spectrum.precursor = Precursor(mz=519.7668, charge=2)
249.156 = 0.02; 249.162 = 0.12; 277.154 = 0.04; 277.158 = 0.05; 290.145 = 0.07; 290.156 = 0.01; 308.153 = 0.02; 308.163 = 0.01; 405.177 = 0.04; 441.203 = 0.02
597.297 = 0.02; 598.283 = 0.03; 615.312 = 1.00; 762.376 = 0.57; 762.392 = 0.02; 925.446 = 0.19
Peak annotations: {"y2 +DR": 290.145, "y3 +D": 405.177, "y5 +PI": 615.312, "y5^2": 308.163, "y6 +F": 762.376, "y7 +Y": 925.446, "b2 +IY": 277.154, "y5-18": 597.297, "y5-17": 598.283, "a2": 249.162, "PIDD internal": 441.203}
Leading candidate: IYFPIDDR, 99%
Mods: none; Precursor error: +0.8 ppm; Share of listed intensity explained: 95%; Bonds covered: 5 of 7; Measured neutral mass: 1037.519 Da; Termini: one end was not made by the enzyme; Stretches of unproven order: P4-I5, D7-R8

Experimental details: Digestion was done with trypsin. MS instrument: timsTOF HT.